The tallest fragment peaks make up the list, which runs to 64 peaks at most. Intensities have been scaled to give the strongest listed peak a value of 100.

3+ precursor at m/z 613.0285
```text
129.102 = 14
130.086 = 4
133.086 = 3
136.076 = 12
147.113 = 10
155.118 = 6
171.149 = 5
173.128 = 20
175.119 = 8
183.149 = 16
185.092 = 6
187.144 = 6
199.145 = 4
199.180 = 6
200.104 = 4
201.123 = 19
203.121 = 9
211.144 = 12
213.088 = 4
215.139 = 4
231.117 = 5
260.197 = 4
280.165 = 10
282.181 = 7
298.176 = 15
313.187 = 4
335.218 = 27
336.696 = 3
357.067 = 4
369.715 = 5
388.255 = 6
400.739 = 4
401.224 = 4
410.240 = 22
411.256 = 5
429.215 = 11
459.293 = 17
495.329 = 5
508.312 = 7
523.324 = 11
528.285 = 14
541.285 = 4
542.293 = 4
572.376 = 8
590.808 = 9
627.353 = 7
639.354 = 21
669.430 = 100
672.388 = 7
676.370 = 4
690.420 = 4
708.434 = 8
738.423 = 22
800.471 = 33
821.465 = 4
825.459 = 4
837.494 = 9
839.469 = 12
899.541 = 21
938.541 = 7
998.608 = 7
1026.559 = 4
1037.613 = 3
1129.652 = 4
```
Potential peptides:
  LSPLPSLMVVMPLAQIK, probability 99%
Modified residues: none; Formula: C85H149N19O21S2; Mass error: +1.1 ppm; Matched intensity: 80%; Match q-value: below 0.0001; Protein: BCAS3 microtubule associated cell migration factor (BCAS3, Q9H6U6); Location: 517-533; Protein's organism: Homo sapiens; Neutral mass: 1836.064 Da
Peak assignments: 147.113 = y1 | 260.197 = y2 | 388.255 = y3 | 459.293 = y4 | 572.376 = y5 | 669.430 = y6 | 335.218 = y6++ | 800.471 = y7 | 400.739 = y7++ | 899.541 = y8 | 998.608 = y9 | 1129.652 = y10 | 201.123 = b2 | 298.176 = b3 | 411.256 = b4 | 508.312 = b5 | 708.434 = b7 | 839.469 = b8 | 938.541 = b9 | 1037.613 = b10 | 129.102 = y1-H2O | 130.086 = y1-NH3 | 280.165 = b3-H2O | 690.420 = b7-H2O | 821.465 = b8-H2O | 173.128 = a2 | 171.149 = internal-VV-CO | 183.149 = internal-PL-CO | 185.092 = internal-SP | 199.145 = internal-VV | 200.104 = internal-AQ | 203.121 = internal-MV-CO | 211.144 = internal-PL | 231.117 = internal-MV | 282.181 = internal-PLA | 313.187 = internal-LAQ | 410.240 = internal-PLAQ | 429.215 = internal-PSLM | 523.324 = internal-PLAQI | 528.285 = internal-PSLMV | 627.353 = internal-PSLMVV | 639.354 = internal-PLPSLM

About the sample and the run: Species in the dataset: Homo sapiens and Mus musculus. Protease: trypsin. Source instrument: Q Exactive.